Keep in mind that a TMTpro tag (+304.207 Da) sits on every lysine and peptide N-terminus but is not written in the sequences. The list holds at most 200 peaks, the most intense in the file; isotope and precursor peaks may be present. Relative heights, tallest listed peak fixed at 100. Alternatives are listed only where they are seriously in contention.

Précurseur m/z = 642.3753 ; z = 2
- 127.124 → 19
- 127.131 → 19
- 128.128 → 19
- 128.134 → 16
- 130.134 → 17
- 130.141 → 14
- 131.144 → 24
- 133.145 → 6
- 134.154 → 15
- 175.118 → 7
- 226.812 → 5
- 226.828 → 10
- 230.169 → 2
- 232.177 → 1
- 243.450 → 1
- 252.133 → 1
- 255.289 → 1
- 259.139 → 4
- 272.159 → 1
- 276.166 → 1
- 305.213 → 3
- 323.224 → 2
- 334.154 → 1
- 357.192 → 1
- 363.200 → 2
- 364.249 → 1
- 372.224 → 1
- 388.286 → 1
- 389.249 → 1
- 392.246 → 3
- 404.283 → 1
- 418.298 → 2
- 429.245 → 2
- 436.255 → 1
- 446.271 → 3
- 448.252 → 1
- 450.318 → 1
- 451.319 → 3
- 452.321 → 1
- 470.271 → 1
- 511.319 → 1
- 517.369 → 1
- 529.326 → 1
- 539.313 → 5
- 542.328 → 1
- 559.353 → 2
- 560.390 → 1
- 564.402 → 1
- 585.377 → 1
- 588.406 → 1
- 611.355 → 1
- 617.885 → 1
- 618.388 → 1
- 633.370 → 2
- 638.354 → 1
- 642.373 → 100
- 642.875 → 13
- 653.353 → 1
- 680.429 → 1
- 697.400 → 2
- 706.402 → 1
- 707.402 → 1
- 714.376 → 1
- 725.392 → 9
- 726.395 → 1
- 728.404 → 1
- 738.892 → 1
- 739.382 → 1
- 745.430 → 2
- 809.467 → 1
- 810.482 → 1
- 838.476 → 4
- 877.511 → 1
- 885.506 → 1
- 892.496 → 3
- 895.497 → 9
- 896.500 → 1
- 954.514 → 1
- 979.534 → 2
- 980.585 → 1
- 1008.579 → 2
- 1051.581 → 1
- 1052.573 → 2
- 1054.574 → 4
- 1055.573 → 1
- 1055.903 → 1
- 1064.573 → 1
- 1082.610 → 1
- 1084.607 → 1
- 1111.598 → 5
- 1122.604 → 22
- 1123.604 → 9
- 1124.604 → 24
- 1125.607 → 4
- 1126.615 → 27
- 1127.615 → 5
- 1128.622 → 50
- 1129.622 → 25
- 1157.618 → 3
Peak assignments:
m/z 175.118: y1 +R
m/z 276.166: y2 +T
m/z 389.249: y3 +L
m/z 446.271: y4 +G
m/z 559.353: y5 +L
m/z 745.430: y6 +W
m/z 892.496: y7 +F
m/z 392.246: b1 +S
m/z 539.313: b2 +F
m/z 725.392: b3 +W
m/z 838.476: b4 +L
m/z 895.497: b5 +G
m/z 1008.579: b6 +L
m/z 259.139: y2-NH3
m/z 372.224: y3-NH3
m/z 429.245: y4-NH3
m/z 542.328: y5-NH3
m/z 728.404: y6-NH3
m/z 364.249: a1
m/z 511.319: a2
m/z 697.400: a3
m/z 810.482: a4
m/z 980.585: a6
m/z 633.370: p-H2O++
m/z 642.373: p++
m/z 272.159: int. GLT
m/z 357.192: int. WLG
m/z 305.213: tag ion
m/z 127.124: reporter
m/z 127.131: reporter
m/z 128.128: reporter
m/z 128.134: reporter
m/z 130.134: reporter
m/z 130.141: reporter
m/z 131.144: reporter
m/z 133.145: reporter
m/z 134.154: reporter
m/z 642.875: p++ 13C
m/z 726.395: b3 13C
m/z 896.500: b5 13C
Possible identities:
- SFWLGLTR [99%]
Elemental formula: C55[13C]7H95N13[15N]2O14
Calculated mass: 1282.7358 Da
Precursor error: +0.2 ppm
Share of listed intensity explained: 59%
Cleavages seen: 7 of 7
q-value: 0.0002

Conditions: Enzyme: trypsin. Data acquired on Orbitrap Fusion Lumos.